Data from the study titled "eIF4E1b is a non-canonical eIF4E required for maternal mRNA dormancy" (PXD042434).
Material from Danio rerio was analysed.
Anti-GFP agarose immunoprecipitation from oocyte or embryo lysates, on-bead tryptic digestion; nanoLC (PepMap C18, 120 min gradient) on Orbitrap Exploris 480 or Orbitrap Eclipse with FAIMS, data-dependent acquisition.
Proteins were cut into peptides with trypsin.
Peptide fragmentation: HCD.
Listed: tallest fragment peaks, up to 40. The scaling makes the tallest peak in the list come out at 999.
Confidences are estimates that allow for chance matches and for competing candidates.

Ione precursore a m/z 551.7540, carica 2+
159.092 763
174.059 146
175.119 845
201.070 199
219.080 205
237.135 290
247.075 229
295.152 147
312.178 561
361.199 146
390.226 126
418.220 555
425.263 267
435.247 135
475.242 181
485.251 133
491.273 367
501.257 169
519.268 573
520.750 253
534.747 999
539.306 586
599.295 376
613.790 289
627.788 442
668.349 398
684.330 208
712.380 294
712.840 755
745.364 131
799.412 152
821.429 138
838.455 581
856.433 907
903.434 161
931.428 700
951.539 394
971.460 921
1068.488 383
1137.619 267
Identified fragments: 175.12 y1+ +R, 485.25 y3+ +FY, 599.30 y4+ +N, 712.38 y5+ +L, 799.41 y6+ +S, 856.43 y7+ +G, 971.46 y8+ +D, 247.08 b2+ +MD, 219.08 a2+
Leading candidate: MDGSLNFYR [firm]
PTMs: none | Bond coverage: 7 of 8 | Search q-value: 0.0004